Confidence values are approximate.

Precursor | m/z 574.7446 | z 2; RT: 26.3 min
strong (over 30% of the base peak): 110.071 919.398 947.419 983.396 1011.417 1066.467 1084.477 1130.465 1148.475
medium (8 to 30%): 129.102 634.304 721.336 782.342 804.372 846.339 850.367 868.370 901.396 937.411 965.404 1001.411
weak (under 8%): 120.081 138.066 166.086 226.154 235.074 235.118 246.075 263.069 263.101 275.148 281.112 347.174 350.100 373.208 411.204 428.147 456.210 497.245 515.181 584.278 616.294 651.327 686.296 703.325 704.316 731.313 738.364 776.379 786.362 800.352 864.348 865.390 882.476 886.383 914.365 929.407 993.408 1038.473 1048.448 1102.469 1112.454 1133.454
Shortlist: {"HPRQDSM(+15.99)DF": 0.99}
Modifications: oxidation on M7
Molecular formula: C47H69N15O17S
Theoretical neutral mass: 1147.4717 Da
Precursor error: +2.6 ppm
Backbone bonds with an ion: 6 of 8
From protein: Serine/threonine-protein kinase LATS1 (LATS1, O95835)
Position in protein: 867-875
Identified fragments:
- 1148.475: parent
- 1011.417: y(8)
- 947.419: y(8)-CH4SO
- 983.396: b(8)
- 110.071: immonium H
- 919.398: b(8)-CH4SO
- 634.304: b(5)
- 868.370: b(7)
- 721.336: b(6)
- 850.367: b(7)-H2O
- 804.372: b(7)-CH4SO
- 281.112: y(2)
- 235.118: b(2)
- 914.365: y(7)
- 166.086: y(1)
- 120.081: immonium F
- 993.408: y(8)-H2O
- 703.325: b(6)-H2O
- 497.245: int(PRQD)
- 731.313: int(PRQDSM(+15.99))
- 373.208: b(3)-H2O
- 428.147: y(3)
- 350.100: int(DSM(+15.99))
- 584.278: int(PRQDS)
- 263.101: y(2)-H2O
- 704.316: b(6)-NH3
- 515.181: y(4)
- 616.294: b(5)-H2O

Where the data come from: Experimental condition: organism: Homo sapiens infected with Mycobacterium bovis BCG; strain: THP-1; material: macrophage-like cells (PMA-differentiated); treatment: infection with BCG-GFP; extract: HLA class I-bound peptides (W6/32 immunoprecipitation); fraction: pooled even HPLC fractions. A protease was not used on the sample before the peptides were measured. The data come from Orbitrap Fusion Lumos.